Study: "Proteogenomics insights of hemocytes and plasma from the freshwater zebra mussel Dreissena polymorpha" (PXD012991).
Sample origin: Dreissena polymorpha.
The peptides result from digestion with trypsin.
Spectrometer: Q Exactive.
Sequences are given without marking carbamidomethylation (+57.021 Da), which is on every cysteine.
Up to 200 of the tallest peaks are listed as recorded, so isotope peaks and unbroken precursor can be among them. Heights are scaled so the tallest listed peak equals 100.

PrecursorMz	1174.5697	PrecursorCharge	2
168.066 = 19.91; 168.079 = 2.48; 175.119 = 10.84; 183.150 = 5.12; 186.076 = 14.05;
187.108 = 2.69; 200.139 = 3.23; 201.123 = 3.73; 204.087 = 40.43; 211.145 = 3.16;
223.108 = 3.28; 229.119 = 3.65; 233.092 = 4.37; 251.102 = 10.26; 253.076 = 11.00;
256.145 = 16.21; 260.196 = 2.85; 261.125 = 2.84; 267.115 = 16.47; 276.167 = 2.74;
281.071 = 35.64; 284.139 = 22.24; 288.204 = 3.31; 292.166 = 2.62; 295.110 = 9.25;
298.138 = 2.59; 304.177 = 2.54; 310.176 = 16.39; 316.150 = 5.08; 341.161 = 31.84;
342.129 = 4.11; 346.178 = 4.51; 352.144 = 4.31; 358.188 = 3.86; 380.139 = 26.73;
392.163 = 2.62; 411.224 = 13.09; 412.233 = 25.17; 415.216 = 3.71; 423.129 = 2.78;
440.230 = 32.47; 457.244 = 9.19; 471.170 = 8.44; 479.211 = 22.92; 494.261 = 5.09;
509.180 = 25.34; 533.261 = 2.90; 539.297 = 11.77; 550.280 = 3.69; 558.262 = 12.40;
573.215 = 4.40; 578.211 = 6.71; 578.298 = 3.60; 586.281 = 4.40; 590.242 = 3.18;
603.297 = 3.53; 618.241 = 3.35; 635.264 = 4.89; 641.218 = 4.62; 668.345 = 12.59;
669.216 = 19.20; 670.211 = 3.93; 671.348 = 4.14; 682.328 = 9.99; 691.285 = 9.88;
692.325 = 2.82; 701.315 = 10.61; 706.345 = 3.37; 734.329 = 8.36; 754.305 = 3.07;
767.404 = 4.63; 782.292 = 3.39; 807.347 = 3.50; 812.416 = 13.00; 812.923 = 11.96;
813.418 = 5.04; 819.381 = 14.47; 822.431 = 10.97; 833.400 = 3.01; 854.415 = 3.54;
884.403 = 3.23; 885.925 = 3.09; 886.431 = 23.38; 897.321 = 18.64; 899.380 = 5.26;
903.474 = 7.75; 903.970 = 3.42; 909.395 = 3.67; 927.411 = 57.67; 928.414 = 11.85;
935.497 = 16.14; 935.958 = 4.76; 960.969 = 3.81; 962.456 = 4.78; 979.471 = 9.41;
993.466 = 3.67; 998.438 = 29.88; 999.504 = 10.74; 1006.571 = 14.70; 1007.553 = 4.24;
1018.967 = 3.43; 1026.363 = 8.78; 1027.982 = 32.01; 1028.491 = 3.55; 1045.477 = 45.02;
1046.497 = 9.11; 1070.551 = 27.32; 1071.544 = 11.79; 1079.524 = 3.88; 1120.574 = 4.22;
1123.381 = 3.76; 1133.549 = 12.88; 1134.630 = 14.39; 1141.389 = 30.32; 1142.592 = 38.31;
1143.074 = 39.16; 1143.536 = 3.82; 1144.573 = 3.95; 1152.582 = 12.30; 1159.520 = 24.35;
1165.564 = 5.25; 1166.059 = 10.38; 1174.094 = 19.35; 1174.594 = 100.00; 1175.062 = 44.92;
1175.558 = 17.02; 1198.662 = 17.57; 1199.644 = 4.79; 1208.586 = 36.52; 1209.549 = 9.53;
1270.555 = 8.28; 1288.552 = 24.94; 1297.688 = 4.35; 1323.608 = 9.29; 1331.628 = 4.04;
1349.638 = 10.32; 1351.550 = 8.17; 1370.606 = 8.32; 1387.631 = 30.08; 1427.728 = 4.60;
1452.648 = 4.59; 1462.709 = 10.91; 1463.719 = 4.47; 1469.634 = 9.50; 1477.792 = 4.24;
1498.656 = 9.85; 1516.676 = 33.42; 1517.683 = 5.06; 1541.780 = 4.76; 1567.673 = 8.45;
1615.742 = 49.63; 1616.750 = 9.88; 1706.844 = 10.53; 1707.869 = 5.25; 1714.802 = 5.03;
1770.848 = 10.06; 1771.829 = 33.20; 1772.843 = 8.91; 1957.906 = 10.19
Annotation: a2 223.108, b2-H2O 233.092, b2 251.102, y2-H2O 292.166, y2 310.176, b3-H2O 346.178, y3 411.224, b4 479.211, y4-CH4SO 494.261, y4 558.262, y5 671.348, b6 692.325, b7 807.347, y7-CH4SO 822.431, y15++ 885.925, y7 886.431, y8 999.504, y9 1070.551, prec-H2O++ 1165.564, prec-NH3++ 1166.059, y10 1198.662, b12-H2O 1331.628, b12 1349.638, b13 1462.709, b13 iso1 1463.719, y13-CH4SO 1477.792, y13 1541.780, y15 1770.848
Peptide: YSLDVNDDEVKALSQLM(+15.99)TYK (confidence 0.90)
Calculated mass: 2347.1253 Da | Precursor mass error: -0.2 ppm | Matched intensity: 14% | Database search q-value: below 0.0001 | Source protein: glutamate dehydrogenase [NAD(P)(+)] (DPMN_024306, A0A9D4LPJ0) | Protein's organism: Dreissena polymorpha